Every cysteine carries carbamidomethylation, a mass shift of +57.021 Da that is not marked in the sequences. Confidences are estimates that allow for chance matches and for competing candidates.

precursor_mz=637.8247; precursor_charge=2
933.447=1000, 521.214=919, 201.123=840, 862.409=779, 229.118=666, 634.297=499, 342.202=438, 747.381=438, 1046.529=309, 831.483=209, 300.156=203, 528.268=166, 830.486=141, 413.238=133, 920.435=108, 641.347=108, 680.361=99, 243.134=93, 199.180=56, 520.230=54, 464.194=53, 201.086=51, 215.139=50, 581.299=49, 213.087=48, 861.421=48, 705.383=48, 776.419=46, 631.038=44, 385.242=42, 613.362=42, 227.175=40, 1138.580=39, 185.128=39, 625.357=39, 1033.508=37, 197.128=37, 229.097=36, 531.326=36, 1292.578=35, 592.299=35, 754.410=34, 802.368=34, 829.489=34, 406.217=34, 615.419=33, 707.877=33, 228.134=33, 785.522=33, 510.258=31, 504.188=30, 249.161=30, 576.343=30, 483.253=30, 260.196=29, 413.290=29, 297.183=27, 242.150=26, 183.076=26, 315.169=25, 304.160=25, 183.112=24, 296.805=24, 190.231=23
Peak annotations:
internal LA: 185.128
internal LL-CO: 199.180
a2: 201.123
internal LL: 227.175
b2: 229.118
internal LAD: 300.156
y2: 304.160
b3: 342.202
a4: 385.242
b4: 413.238
y3: 464.194
y4-NH3: 504.188
b5-H2O: 510.258
y4: 521.214
b5: 528.268
y5: 634.297
b6: 641.347
y6: 747.381
y7: 862.409
y8: 933.447
y9: 1046.529
Sequence: DLLADLIGCQ[Deamidated]R (99%)
Modifications: deamidation on Q10; Calculated mass: 1273.6336 Da; Precursor mass error: +0.9 ppm; Explained intensity: 77%; Protein: Serine/threonine-protein kinase PRP4 homolog (PRP4K, Q13523); Taxon: Homo sapiens; Measured neutral mass: 1273.635 Da; Order not shown by the fragments: D1-L2, Q10-R11

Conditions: Origin (species): Homo sapiens. The sample: run type: fraction series; material: cell lysate tryptic digest; method: 2D SCX-RP UHPLC-MS/MS, long gradients; fraction: SCX 10 mM salt step. Cleavage enzyme: trypsin. MS/MS fragmentation: HCD.